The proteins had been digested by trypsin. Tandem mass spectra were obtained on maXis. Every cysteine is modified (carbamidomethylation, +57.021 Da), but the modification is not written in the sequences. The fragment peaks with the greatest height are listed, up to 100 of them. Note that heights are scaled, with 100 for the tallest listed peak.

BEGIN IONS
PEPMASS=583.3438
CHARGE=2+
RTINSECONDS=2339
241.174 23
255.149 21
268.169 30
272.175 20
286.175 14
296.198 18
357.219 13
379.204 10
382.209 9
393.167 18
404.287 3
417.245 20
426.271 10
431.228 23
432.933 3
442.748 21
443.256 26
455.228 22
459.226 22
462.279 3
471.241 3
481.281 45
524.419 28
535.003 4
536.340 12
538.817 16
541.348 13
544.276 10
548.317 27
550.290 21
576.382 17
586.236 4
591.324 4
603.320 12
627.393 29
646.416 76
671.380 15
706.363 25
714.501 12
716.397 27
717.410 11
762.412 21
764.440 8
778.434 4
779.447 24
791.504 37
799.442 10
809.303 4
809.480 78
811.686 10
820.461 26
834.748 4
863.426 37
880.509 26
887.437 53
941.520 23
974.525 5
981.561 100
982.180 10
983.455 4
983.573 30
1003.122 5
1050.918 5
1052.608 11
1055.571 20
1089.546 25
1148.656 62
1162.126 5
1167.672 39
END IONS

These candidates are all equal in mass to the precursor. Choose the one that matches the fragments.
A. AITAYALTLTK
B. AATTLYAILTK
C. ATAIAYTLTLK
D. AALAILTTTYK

(A)

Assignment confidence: 0.98
Fragment ions: 268.169 b(3)-H2O | 286.175 b(3) | 357.219 b(4) | 538.817 y(10)-H2O^2 | 591.324 b(6) | 646.416 y(6) | 809.480 y(7) | 880.509 y(8) | 981.561 y(9)